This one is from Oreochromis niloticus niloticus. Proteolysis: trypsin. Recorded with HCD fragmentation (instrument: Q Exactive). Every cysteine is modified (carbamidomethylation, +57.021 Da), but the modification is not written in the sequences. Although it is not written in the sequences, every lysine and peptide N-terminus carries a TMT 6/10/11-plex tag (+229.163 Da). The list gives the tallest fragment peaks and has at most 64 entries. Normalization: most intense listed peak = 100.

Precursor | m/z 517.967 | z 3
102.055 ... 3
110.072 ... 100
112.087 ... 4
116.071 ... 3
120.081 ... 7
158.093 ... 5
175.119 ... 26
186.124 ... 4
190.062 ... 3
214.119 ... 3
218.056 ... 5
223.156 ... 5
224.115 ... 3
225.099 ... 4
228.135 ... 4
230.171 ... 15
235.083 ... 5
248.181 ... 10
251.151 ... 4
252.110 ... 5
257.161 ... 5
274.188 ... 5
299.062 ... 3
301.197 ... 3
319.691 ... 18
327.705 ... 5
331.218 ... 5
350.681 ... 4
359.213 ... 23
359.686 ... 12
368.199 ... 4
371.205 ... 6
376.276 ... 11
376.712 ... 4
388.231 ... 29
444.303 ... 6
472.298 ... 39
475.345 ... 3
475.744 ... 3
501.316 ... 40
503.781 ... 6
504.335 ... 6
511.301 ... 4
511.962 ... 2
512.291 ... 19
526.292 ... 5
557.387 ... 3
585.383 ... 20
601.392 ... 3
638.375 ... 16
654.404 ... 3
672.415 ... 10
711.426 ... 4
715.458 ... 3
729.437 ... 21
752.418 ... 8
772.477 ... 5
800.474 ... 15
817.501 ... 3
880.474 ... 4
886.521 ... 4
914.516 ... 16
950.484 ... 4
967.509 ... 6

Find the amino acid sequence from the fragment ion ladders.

With a charge of 3+, the precursor at m/z 517.967 amounts to 1550.879 Da as a neutral molecule.

The y series goes from the C-terminus, and its starting value is water plus a proton (19.018):
y1 175.119: +156.101 = R
y2 274.188: +99.069 = V
y3 388.231: +114.043 = N
y4 501.316: +113.085 = L/I
y5 638.375: +137.059 = H
y6 752.418: +114.043 = N
y? 880.474: +128.056 = tentatively Q, or A + G, order unknown
y? 967.509: +87.035 = S
MH+ - last y ion: 584.38 = an unresolved gap

The b series goes from the N-terminus, and its starting value is a proton (1.007):
b1 359.213: +358.206 = E with the terminal +229.16
b2 472.298: +113.085 = L/I
b3 585.383: +113.085 = L/I
b4 672.415: +87.032 = S
b5 729.437: +57.022 = G
b6 800.474: +71.037 = A
b7 914.516: +114.042 = N

The peptide that matches is ELLSGANHINVR, with a calculated mass of 1550.873 Da. The steps do not tell L from I, so the letters chosen there are not shown by the ladders.

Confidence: very high
Annotated peaks: 102.055 [imm E] | 110.072 [imm H] | 112.087 [imm R-NH3] | 158.093 [y1-NH3] | 175.119 [y1] | 186.124 [int(NV-CO)] | 214.119 [int(NV)] | 223.156 [int(HI-CO)] | 224.115 [int(NH-CO)] | 228.135 [int(IN)] | 230.171 [intact tag] | 251.151 [int(HI)] | 252.110 [int(NH)] | 257.161 [y2-NH3] | 274.188 [y2] | 319.691 [y5++] | 331.218 [a1] | 359.213 [b1] | 368.199 [y6-NH3++] | 371.205 [y3-NH3] | 376.712 [y6++] | 388.231 [y3] | 444.303 [a2] | 472.298 [b2] | 475.744 [y9-NH3++] | 501.316 [y4] | 511.962 [p-H2O+++] | 512.291 [p-NH3+++] | 526.292 [b8++] | 557.387 [a3] | 585.383 [b3] | 638.375 [y5] | 654.404 [b4-H2O] | 672.415 [b4] | 711.426 [b5-H2O] | 729.437 [b5] | 752.418 [y6] | 772.477 [a6] | 800.474 [b6] | 880.474 [y8] | 886.521 [a7] | 914.516 [b7] | 950.484 [y9-NH3] | 967.509 [y9]